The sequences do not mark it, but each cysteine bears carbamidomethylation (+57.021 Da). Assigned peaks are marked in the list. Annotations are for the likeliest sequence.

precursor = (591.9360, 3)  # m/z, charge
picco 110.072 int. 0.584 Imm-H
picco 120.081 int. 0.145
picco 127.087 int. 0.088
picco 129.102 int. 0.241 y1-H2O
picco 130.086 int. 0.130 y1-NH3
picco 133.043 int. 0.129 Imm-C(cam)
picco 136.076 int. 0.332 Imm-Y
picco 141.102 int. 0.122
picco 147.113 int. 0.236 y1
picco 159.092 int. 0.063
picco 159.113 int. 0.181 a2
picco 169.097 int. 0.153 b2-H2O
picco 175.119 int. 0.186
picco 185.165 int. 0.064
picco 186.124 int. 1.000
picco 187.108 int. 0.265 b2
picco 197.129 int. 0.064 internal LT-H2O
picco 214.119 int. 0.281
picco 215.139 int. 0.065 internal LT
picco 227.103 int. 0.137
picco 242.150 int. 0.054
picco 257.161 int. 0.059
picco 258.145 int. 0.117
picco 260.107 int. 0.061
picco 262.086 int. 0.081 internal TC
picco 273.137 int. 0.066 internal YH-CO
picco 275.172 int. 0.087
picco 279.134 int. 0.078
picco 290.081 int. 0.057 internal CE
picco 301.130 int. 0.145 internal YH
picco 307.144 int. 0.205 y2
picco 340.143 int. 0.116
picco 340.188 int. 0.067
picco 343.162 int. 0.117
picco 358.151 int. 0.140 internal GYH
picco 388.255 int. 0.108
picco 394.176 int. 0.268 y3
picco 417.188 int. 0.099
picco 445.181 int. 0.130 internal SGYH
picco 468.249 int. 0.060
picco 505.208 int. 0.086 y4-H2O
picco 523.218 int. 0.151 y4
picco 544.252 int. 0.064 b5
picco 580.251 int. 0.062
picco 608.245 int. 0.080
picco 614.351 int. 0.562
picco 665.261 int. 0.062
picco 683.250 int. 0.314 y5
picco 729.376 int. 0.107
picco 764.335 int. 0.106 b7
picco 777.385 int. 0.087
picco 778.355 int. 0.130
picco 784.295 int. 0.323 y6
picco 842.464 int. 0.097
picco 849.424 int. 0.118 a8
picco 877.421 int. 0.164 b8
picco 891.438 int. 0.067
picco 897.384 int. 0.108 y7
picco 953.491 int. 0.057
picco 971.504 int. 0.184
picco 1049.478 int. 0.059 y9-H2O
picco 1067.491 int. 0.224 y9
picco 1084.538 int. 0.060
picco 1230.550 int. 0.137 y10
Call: VSGYHYGLLTCESCK, 99%
Mods: only the fixed ones
Elemental formula: C76H116N20O25S2
Backbone bonds with an ion: 11 of 14
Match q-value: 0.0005
Observed mass: 1772.786 Da
Residues the ladder does not order: V1-S2, G3-H5

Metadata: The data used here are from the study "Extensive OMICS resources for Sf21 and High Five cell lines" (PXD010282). Species listed for the study: Spodoptera frugiperda and Trichoplusia ni. Recorded for this sample: strain: Sf21; material: cells; extract: tryptic peptides, high pH reversed-phase prefractionated; method: MaxQuant Andromeda peak list, HCD FTMS. The protease here was trypsin. Charge deconvolution was applied to those fragments whose charge was readable.